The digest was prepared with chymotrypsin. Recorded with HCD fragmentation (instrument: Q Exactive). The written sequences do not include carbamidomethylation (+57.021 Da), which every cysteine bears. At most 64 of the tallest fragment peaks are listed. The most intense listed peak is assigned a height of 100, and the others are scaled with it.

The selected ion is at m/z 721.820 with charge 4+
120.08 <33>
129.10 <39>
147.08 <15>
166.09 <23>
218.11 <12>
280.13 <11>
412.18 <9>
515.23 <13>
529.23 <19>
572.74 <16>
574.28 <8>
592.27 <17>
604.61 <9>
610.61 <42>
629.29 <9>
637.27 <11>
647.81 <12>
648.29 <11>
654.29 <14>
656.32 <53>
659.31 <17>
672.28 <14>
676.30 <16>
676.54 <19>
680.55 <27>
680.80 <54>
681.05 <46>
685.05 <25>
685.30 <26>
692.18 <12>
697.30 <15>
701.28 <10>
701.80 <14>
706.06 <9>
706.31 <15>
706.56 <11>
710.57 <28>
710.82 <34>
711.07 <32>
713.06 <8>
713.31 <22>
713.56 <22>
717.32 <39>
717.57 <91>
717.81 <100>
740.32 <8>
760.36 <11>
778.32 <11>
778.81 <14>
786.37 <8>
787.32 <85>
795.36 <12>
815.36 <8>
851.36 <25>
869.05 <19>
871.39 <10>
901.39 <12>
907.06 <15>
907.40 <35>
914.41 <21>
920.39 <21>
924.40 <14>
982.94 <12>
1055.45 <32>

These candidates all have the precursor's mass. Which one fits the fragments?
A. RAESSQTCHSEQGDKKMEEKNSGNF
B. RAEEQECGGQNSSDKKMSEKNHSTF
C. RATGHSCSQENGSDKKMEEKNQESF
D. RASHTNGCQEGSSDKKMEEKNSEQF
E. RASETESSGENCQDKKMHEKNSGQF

A, i.e. RAESSQTCHSEQGDKKMEEKNSGNF.

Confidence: 0.99
Fragment annotation:
- 120.08: imm(F)
- 166.09: y1
- 280.13: y2
- 529.23: b9++
- 572.74: b10++
- 592.27: y10++
- 610.61: b16+++
- 637.27: b11++
- 647.81: y11-NH3++
- 654.29: b17+++
- 656.32: y11++
- 659.31: b6
- 697.30: b18+++
- 717.32: p-H2O++++
- 717.57: p-NH3++++
- 717.81: p-NH3++++ iso1
- 740.32: b19+++
- 760.36: b7
- 778.32: b14-H2O++
- 778.81: b14-NH3++
- 787.32: b14++
- 795.36: y7
- 851.36: b15++
- 869.05: b23+++
- 907.06: b24+++
- 907.40: b24+++ iso1
- 914.41: y16++
- 920.39: b8
- 924.40: y8
- 982.94: y17++
- 1055.45: y9